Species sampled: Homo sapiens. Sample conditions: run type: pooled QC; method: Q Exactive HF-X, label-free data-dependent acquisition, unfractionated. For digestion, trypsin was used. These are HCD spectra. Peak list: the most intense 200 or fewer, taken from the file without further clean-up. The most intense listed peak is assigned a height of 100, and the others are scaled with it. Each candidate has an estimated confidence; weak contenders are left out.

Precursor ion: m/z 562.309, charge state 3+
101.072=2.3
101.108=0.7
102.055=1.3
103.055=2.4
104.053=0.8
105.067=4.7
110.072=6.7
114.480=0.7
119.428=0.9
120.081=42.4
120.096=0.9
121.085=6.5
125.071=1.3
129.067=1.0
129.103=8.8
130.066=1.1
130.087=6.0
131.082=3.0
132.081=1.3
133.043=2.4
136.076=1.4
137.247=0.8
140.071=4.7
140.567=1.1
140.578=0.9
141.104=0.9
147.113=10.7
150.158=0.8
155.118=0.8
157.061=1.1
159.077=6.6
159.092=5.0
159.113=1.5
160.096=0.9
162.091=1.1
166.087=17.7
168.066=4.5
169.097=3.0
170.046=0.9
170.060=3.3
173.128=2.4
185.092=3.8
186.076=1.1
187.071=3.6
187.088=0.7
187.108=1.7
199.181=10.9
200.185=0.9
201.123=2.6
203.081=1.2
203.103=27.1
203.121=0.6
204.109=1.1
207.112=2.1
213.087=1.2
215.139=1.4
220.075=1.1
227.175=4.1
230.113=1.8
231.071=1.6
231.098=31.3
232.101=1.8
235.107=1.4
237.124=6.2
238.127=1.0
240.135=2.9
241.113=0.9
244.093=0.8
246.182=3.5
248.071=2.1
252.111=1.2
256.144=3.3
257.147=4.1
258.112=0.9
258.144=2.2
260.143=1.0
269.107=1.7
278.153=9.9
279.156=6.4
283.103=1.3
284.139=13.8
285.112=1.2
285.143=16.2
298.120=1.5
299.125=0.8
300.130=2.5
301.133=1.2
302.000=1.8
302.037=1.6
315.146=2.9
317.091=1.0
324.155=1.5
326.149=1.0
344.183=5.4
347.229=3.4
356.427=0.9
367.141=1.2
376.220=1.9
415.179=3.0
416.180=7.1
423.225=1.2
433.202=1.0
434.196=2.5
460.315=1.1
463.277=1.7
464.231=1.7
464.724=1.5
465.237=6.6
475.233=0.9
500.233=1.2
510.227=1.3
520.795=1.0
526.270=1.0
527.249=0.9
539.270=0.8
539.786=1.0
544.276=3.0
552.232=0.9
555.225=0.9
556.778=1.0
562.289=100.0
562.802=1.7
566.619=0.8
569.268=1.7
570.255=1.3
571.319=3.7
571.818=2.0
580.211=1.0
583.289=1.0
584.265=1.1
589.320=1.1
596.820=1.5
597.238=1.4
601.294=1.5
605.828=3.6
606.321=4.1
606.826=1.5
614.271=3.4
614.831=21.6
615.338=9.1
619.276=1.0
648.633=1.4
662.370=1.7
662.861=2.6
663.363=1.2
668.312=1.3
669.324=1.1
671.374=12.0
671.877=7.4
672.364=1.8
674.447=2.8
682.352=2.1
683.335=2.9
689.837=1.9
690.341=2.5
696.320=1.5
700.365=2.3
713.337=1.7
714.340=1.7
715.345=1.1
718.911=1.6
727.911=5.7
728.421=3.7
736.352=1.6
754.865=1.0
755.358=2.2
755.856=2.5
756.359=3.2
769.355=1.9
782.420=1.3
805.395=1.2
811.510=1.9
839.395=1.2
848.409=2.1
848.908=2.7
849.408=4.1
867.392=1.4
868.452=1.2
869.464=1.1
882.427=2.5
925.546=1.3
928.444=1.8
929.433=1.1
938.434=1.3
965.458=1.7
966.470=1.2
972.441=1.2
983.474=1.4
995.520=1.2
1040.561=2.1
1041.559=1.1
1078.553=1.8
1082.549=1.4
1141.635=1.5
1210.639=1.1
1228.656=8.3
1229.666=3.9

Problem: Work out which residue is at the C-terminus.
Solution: That is lysine (K).

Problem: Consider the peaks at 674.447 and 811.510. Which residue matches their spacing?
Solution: Measured gap 137.063 versus residue mass 137.059: a match to histidine (H).

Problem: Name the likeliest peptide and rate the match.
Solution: TEIISTDNHTLLTVK
ID confidence: secure

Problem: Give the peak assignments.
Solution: 231.098 is b2, 203.103 is a2, 614.831 is y11²⁺, 671.374 is y12²⁺, 147.113 is y1, 615.338 is y11²⁺ M+1, 129.103 is y1-H2O, 1228.656 is y11, 671.877 is y12²⁺ M+1, 110.072 is imm. H, 130.087 is y1-NH3, 727.911 is y13²⁺, 344.183 is b3, 606.321 is y11-NH3²⁺, 1229.666 is y11 M+1, 571.319 is y10²⁺, 605.828 is y11-H2O²⁺, 246.182 is y2, 347.229 is y3, 674.447 is y6, 662.861 is y12-NH3²⁺, 571.818 is y10²⁺ M+1, 811.510 is y7, 232.101 is b2 M+1, 662.370 is y12-H2O²⁺, 463.277 is y8²⁺, 718.911 is y13-H2O²⁺, 606.826 is y11-NH3²⁺ M+1, 1141.635 is y10, 102.055 is imm. E, 925.546 is y8, 663.363 is y12-NH3²⁺ M+1, 213.087 is b2-H2O, 460.315 is y4, 1210.639 is y11-H2O, 520.795 is y9²⁺, 101.108 is imm. K

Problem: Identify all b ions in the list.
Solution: b2 and b3.